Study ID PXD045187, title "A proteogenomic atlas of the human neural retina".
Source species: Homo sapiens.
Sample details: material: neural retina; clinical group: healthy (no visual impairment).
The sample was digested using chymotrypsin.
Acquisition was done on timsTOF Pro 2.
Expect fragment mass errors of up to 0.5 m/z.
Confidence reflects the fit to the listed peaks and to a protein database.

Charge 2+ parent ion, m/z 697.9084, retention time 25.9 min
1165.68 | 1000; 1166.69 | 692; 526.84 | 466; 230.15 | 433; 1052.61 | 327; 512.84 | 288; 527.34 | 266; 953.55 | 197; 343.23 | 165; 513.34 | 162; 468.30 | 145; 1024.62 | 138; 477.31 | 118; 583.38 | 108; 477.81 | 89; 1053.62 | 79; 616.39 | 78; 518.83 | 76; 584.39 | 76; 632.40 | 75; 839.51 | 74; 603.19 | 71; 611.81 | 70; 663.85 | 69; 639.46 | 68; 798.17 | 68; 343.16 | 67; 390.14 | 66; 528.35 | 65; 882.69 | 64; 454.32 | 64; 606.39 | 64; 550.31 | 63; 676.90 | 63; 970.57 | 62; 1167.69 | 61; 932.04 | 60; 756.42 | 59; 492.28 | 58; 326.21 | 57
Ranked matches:
- LGRVTIAQGGVLPN: strong
Elemental formula: C61H107N19O18
Calculated monoisotopic mass: 1393.8041 Da
Error: -1.4 ppm
Explained intensity: 69%
Bonds covered: 5 of 13
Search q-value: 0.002
Specificity: one end was not made by the enzyme
Order taken from the database: L1-T5, I6-Q8, P13-N14
Interpreted peaks:
1165.68 | 1000 "b(12)"; 1166.69 | 692 "b(12) M+1"; 526.84 | 466 "b(11)++"; 230.15 | 433 "y(2)"; 1052.61 | 327 "b(11)"; 512.84 | 288 "?"; 527.34 | 266 "b(5)"; 953.55 | 197 "b(10)"; 343.23 | 165 "y(3)"; 513.34 | 162 "?"; 468.30 | 145 "b(10)-H2O++"; 1024.62 | 138 "a(11)"; 477.31 | 118 "b(10)++"; 583.38 | 108 "b(12)++"; 477.81 | 89 "?"; 1053.62 | 79 "b(11) M+1"; 616.39 | 78 "?"; 518.83 | 76 "?"; 584.39 | 76 "?"; 632.40 | 75 "?"; 839.51 | 74 "b(8)"; 603.19 | 71 "?"; 611.81 | 70 "?"; 663.85 | 69 "?"; 639.46 | 68 "?"; 798.17 | 68 "?"; 343.16 | 67 "?"; 390.14 | 66 "?"; 528.35 | 65 "b(5) M+1"; 882.69 | 64 "?"; 454.32 | 64 "?"; 606.39 | 64 "?"; 550.31 | 63 "?"; 676.90 | 63 "?"; 970.57 | 62 "?"; 1167.69 | 61 "?"; 932.04 | 60 "?"; 756.42 | 59 "?"; 492.28 | 58 "?"; 326.21 | 57 "y(3)-NH3"